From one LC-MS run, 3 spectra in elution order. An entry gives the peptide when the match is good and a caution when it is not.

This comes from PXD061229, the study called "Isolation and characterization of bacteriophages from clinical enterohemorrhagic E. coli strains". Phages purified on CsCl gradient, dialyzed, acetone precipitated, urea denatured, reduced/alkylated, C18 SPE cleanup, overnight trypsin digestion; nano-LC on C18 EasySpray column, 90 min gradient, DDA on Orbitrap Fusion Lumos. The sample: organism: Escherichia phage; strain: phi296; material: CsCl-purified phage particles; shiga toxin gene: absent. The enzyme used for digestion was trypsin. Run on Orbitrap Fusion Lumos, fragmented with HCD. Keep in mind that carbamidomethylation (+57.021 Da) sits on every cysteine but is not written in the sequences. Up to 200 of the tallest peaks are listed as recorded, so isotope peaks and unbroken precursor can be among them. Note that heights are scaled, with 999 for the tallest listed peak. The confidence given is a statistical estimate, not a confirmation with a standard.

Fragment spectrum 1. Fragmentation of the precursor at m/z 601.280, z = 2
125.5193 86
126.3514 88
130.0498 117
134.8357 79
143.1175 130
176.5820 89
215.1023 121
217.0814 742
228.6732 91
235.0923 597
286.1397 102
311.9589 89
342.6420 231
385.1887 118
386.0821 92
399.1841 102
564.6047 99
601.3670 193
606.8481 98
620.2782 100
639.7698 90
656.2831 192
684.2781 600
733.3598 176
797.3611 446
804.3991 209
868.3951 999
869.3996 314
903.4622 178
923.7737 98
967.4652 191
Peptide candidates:
- M(+15.99)QDHGVIAVDT - 75%
Peak identities:
215.1023 → int VD
217.0814 → y2-H2O
235.0923 → y2
286.1397 → int AVD
342.6420 → b6++
399.1841 → b7++
620.2782 → b6-CH4SO
656.2831 → a6
684.2781 → b6
733.3598 → b7-CH4SO
797.3611 → b7
804.3991 → b8-CH4SO
868.3951 → b8
869.3996 → b8 M+1
903.4622 → b9-CH4SO
967.4652 → b9

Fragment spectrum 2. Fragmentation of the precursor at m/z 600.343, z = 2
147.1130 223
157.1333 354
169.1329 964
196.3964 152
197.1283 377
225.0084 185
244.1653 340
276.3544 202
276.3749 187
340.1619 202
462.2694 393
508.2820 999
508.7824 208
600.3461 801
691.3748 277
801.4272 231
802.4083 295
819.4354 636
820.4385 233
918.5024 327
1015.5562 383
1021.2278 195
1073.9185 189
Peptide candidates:
- LAPVQQTPAFK - 99%
Monoisotopic mass: 1198.6710 Da
Peak identities:
147.1130 → y1
157.1333 → a2
169.1329 → int PV-CO
197.1283 → int PV
462.2694 → y4
508.2820 → y9++
508.7824 → y9++ M+1
600.3461 → parent++
691.3748 → y6
801.4272 → y7-H2O
802.4083 → y7-NH3
819.4354 → y7
820.4385 → y7 M+1
918.5024 → y8
1015.5562 → y9

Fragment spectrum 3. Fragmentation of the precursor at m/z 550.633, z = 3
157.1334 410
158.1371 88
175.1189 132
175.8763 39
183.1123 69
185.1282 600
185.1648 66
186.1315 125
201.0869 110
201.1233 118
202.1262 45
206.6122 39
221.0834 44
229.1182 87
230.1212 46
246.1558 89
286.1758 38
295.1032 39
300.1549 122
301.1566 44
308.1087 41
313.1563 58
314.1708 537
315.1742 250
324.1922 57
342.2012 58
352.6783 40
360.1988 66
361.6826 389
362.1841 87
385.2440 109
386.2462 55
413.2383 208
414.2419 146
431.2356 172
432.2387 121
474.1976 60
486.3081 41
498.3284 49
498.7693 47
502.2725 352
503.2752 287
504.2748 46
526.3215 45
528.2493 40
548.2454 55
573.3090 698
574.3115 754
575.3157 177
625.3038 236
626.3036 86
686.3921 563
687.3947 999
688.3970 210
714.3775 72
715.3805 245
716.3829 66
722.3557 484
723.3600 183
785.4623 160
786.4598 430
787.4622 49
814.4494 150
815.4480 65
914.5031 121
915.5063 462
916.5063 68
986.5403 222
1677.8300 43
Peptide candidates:
- KIMINDVLPPTHDR picked at isotope +1 - 99%
Monoisotopic mass: 1647.8767 Da
Peak identities:
175.1189 → y1
313.1563 → y5++
352.6783 → y6-H2O++
361.6826 → y6++
362.1841 → y6++ M+1
486.3081 → b4
528.2493 → y4
625.3038 → y5
626.3036 → y5 M+1
715.3805 → b6
716.3829 → b6 M+1
722.3557 → y6
723.3600 → y6 M+1
814.4494 → b7
815.4480 → b7 M+1